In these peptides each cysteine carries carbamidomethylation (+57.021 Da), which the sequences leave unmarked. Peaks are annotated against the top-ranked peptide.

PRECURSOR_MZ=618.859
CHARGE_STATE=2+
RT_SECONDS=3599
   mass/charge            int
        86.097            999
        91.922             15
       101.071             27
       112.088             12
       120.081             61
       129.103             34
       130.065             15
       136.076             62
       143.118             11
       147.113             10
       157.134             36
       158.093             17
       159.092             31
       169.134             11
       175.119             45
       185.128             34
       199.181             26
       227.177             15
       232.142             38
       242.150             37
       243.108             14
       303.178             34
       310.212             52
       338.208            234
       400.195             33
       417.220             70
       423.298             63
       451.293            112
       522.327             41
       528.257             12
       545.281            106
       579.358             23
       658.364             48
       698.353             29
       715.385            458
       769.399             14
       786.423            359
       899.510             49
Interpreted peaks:
- Imm-L/I, 86.097
- Imm-Q, 101.071
- Imm-R-NH3, 112.088
- LA-CO internal, 157.134
- y1-NH3, 158.093
- y1, 175.119
- LA internal, 185.128
- LL-CO internal, 199.181
- LL internal, 227.177
- y2, 232.142
- LQ internal, 242.150
- QN internal, 243.108
- y3, 303.178
- a3, 310.212
- b3, 338.208
- y4-NH3, 400.195
- y4, 417.220
- a4, 423.298
- b4, 451.293
- b5, 522.327
- y5-NH3, 528.257
- y5, 545.281
- y6, 658.364
- y7-NH3, 698.353
- y7, 715.385
- y8-NH3, 769.399
- y8, 786.423
- y9, 899.510
Rank 1: [Gln->pyro-Glu]-QLLLAGLQNAGR
How sure: 99%
Modified residues: cyclisation to pyroglutamate on the N-terminus | Molecular formula: C54H93N17O16 | Share of listed intensity explained: 92% | Bonds covered: 9 of 11 | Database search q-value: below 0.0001 | Precursor neutral mass: 1235.703 Da | Stretches of unproven order: Q1-L3

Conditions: The sample derives from Mus musculus. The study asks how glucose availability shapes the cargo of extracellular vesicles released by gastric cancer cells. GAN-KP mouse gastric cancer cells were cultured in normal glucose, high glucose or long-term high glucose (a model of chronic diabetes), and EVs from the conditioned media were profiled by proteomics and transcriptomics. The sample: strain: GAN-KP gastric cancer cells; material: extracellular vesicles from conditioned medium. Enzymatic digestion was performed using trypsin. Data were collected on Q Exactive.